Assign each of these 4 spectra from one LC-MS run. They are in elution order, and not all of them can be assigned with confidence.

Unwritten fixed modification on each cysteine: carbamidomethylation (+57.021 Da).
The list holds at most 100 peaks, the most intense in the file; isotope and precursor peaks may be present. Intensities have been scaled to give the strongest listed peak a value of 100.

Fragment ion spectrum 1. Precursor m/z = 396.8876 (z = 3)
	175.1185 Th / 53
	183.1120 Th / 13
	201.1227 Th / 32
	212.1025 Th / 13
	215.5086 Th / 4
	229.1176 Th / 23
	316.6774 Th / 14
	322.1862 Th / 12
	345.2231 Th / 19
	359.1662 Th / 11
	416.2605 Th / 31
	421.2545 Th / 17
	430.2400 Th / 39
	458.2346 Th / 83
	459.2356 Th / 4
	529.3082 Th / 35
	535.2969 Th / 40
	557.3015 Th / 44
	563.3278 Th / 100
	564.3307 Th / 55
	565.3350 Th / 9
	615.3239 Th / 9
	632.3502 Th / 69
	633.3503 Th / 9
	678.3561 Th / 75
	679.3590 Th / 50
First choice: DRSVVPNVFR
How sure: 0.99
Mods: none; Backbone bonds with an ion: 7 of 9
Explained peaks: y1 = 175.1185, y2 = 322.1862, y3 = 421.2545, y4 = 535.2969, y5 = 632.3502, y5²⁺ = 316.6774, b3 = 359.1662, b4 = 458.2346, b5 = 557.3015, y5-NH3 = 615.3239, a4 = 430.2400, a5 = 529.3082, PN internal = 212.1025, b4 iso1 = 459.2356, y5 iso1 = 633.3503

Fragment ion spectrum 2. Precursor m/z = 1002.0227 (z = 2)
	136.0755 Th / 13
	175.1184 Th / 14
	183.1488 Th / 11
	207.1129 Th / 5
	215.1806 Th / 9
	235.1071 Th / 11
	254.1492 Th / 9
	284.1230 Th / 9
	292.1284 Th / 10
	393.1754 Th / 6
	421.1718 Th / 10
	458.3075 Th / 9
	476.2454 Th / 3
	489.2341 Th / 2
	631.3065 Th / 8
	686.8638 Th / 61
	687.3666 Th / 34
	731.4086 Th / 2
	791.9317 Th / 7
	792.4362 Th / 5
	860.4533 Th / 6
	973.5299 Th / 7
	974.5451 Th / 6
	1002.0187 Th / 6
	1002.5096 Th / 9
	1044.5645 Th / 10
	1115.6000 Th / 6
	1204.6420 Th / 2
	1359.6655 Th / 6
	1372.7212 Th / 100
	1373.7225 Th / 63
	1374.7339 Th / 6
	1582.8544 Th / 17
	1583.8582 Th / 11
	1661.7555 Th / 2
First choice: YAGEPIPATECLKDVLAR
How sure: 0.90
Mods: only the fixed ones; Backbone bonds with an ion: 8 of 17
Explained peaks: y1 = 175.1184, y4 = 458.3075, y8 = 974.5451, y10 = 1204.6420, y12 = 1372.7212, y12²⁺ = 686.8638, y14 = 1582.8544, y14²⁺ = 791.9317, b2 = 235.1071, b3 = 292.1284, b4 = 421.1718, b6 = 631.3065, a2 = 207.1129, a4 = 393.1754, precursor²⁺ = 1002.0187, GEP internal = 284.1230, Y immonium = 136.0755, y12²⁺ iso1 = 687.3666, y14²⁺ iso1 = 792.4362, y12 iso1 = 1373.7225, y12 iso2 = 1374.7339, y14 iso1 = 1583.8582

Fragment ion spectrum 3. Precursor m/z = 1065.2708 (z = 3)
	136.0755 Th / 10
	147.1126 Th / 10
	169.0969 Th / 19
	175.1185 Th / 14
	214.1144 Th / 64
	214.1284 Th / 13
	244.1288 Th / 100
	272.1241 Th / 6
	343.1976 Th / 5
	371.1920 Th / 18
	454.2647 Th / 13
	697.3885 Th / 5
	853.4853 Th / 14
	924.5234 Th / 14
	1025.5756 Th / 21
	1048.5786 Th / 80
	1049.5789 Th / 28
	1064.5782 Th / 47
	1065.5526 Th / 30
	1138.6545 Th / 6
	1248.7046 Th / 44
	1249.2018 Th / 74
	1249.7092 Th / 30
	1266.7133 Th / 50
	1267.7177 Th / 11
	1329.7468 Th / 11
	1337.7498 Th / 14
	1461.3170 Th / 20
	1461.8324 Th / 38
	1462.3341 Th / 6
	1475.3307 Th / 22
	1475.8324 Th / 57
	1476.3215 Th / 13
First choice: ATAAVATLASGFVAEKVVALGWRAISGRPAPR
How sure: 0.60
Explained peaks: y1 = 175.1185, y8 = 853.4853, y9 = 924.5234, y11 = 1266.7133, y29²⁺ = 1475.8324, b3 = 244.1288, y9-NH3²⁺ = 454.2647, y11-H2O = 1248.7046, b22-H2O²⁺ = 1048.5786, PA internal = 169.0969, GR internal = 214.1284, TAAV internal = 343.1976, y11-H2O iso1 = 1249.7092, y11 iso1 = 1267.7177, y29²⁺ iso1 = 1476.3215

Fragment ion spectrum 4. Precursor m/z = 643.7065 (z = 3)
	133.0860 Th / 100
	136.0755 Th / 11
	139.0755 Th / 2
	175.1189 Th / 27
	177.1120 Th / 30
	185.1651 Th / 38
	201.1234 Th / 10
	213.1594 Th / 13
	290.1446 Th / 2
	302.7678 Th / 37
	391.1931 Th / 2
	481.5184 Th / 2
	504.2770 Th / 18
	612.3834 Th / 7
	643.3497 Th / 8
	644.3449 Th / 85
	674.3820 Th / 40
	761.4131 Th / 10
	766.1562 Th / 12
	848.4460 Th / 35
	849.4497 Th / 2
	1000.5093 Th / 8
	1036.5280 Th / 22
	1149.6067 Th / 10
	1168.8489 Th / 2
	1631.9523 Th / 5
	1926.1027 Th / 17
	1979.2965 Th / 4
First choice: VLGGLGVAILSTSSGLLTDR
How sure: 0.99
Mods: none; Backbone bonds with an ion: 10 of 19
Explained peaks: y1 = 175.1189, y2 = 290.1446, y3 = 391.1931, y4 = 504.2770, y6 = 674.3820, y7 = 761.4131, y8 = 848.4460, y10 = 1036.5280, y11 = 1149.6067, b2 = 213.1594, a2 = 185.1651, LS internal = 201.1234, y8 iso1 = 849.4497

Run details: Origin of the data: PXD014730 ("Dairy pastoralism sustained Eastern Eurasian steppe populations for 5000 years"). Sample details: organism: Homo sapiens (ancient); material: dental calculus; extract: demineralized, SP3 protein extraction. The digest was prepared with trypsin. The mass spectrometer used for acquisition was Q Exactive.